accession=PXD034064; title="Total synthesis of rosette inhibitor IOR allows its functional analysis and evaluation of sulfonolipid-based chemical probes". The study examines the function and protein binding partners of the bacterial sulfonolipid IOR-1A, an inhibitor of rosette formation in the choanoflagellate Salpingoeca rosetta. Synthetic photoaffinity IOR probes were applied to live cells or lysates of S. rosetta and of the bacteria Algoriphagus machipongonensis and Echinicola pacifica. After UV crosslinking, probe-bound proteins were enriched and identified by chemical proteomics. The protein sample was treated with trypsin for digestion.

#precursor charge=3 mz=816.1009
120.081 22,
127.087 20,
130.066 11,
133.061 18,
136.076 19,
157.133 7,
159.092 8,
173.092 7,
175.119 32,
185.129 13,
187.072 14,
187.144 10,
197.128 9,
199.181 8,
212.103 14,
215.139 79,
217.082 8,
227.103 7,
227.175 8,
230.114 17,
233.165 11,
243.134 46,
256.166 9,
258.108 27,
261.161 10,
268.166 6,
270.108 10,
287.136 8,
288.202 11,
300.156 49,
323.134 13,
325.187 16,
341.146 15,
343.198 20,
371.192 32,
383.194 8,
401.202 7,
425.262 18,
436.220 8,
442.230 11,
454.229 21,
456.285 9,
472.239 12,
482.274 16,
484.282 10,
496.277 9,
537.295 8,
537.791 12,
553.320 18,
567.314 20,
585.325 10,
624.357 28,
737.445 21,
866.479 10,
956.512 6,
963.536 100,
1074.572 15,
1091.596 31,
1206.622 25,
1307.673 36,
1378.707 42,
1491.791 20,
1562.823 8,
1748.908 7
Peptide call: LEGATLLDAALATDQPELAQHIR
ID confidence: confident
Next best: none
Modified residues: none; Theoretical neutral mass: 2445.2864 Da; Cleavages seen: 20 of 22; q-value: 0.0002; From protein: ubiquitinyl hydrolase 1 (PTSG_07883, F2UGL5); Protein positions: 5340-5362; Organism: Salpingoeca rosetta; Precursor neutral mass: 2445.281 Da
Explained peaks:
int. AL-28: 157.133
int. AT: 173.092
y1: 175.119
int. AL: 185.129
int. EG: 187.072
int. LL-28: 199.181
int. GAT-18: 212.103
a2: 215.139
int. TD: 217.082
int. PE: 227.103
int. LL: 227.175
int. GAT: 230.114
b2: 243.134
int. AAL: 256.166
int. EGA: 258.108
y2: 288.202
b3: 300.156
int. DQP: 341.146
a4: 343.198
b4: 371.192
int. LATD: 401.202
y3: 425.262
int. ELAQ: 442.230
b5-18: 454.229
b5: 472.239
y8^2+: 482.274
y9-18^2+: 537.295
y9-17^2+: 537.791
y4: 553.320
b6-18: 567.314
b6: 585.325
y5: 624.357
y6: 737.445
y7: 866.479
y8: 963.536
y9-17: 1074.572
y9: 1091.596
y10: 1206.622
y11: 1307.673
y12: 1378.707
y13: 1491.791
y14: 1562.823
y16: 1748.908